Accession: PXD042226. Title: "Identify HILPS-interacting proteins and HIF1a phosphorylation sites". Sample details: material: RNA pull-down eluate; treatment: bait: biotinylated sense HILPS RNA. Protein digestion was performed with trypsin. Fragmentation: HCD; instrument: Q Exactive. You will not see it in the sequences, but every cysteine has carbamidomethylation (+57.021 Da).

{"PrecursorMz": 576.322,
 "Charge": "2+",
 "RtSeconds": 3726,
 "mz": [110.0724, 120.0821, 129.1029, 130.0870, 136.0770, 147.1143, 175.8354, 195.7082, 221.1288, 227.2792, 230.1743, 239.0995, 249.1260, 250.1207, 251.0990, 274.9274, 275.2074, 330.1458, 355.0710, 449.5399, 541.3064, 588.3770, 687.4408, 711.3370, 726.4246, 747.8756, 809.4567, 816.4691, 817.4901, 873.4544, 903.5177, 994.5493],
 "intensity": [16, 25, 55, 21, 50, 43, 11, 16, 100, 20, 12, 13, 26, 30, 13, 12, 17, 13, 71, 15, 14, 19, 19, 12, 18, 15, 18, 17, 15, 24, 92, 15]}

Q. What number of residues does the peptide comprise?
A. It has 10 residues.

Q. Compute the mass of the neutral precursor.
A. (m/z − 1.00728) × 2 = 1150.629 Da.

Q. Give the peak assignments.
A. immonium F 120.0821 | y1-H2O 129.1029 | y1-NH3 130.0870 | y1 147.1143 | a2 221.1288 | b2 249.1260 | y2 275.2074 | y5 588.3770 | y6 687.4408 | y7 816.4691 | y8 903.5177

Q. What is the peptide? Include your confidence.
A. TFSEVLAEKK (confident)

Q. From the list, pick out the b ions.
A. b2.

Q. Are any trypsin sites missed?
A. missed=1; after K9.